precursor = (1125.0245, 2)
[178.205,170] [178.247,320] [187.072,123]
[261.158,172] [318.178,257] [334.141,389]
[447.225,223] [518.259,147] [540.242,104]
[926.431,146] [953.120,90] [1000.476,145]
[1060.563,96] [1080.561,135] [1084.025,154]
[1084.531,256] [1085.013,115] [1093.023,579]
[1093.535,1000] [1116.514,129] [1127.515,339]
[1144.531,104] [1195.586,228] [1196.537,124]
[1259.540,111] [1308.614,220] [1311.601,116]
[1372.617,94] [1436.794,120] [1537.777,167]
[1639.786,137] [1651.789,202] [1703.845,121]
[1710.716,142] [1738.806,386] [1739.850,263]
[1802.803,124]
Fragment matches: y2 +NK 261.158 | y3 +G 318.178 | y5 +AE 518.259 | y12 1259.540 | y13 +L 1372.617 | b2 +GE 187.072 | b3 +F 334.141 | b4 +L 447.225 | b10 1127.515 | b12 +AL 1311.601 | b17 1802.803 | y16-CH4SO 1651.789 | precursor-CH4SO^2+ 1093.023 | precursor-NH3^2+ 1116.514
Peptide call: GEFLSNTQLDALSSM(ox)VAEGNK + a sodium ion in place of a proton (+21.982 Da) (site open)
P(correct): 90%

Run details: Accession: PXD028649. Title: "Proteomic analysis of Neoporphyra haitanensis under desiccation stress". The sample under study is from Pyropia haitanensis. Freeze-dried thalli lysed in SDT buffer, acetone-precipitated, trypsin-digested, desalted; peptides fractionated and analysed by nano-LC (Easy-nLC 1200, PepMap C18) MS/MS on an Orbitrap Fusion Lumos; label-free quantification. Sample conditions: material: thalli; treatment: hydrated (control). Digestion enzyme: trypsin. Mass spectrometer: Orbitrap Fusion Lumos. Fragmentation method: HCD.